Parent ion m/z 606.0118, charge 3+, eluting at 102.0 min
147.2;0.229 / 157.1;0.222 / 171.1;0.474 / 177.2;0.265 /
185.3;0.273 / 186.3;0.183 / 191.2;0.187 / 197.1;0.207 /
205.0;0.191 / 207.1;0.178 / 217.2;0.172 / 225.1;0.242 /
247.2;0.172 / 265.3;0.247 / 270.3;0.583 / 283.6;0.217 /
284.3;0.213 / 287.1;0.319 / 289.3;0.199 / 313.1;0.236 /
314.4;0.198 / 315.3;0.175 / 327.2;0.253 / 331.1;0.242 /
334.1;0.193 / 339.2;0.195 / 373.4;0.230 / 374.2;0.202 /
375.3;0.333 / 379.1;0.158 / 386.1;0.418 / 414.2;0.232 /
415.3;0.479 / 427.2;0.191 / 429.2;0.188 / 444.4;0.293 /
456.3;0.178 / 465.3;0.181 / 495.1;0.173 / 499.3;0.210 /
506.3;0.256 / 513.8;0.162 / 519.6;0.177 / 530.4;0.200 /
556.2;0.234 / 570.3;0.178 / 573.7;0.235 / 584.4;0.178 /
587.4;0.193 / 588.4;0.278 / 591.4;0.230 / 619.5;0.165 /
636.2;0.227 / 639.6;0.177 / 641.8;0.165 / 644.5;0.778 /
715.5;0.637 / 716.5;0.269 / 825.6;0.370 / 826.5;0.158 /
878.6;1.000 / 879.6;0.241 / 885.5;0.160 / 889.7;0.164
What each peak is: 147.2 y1 +K, 373.4 y3 +LL, 444.4 y4 +A, 644.5 y6 +AE, 715.5 y7 +A, 878.6 y8 +Y, 171.1 b2 +VA, 270.3 b3 +V, 584.4 b7, 825.6 b10 +PSG, 716.5 y7 isotope, 826.5 b10 isotope, 879.6 y8 isotope
Match: VAVIGSGPSGIYAAEALLK (firm, 99%)
PTMs: none
Molecular formula: C83H138N20O25
Share of listed intensity explained: 33%
Protein's organism: Deinococcus radiodurans

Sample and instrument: The sample derives from Deinococcus radiodurans R1 = ATCC 13939 = DSM 20539. Sample conditions: strain: R1 (ATCC 13939); material: whole-cell lysate; genotype: wild type; treatment: 8-oxoG-modified RNA bait; medium: TGY; time: harvested at OD600 0.8; extract: RNA affinity pull-down eluate. The peptides come from proteins digested with trypsin. The spectra were recorded with HCD fragmentation. MS2 resolution: low (0.5 m/z tolerance).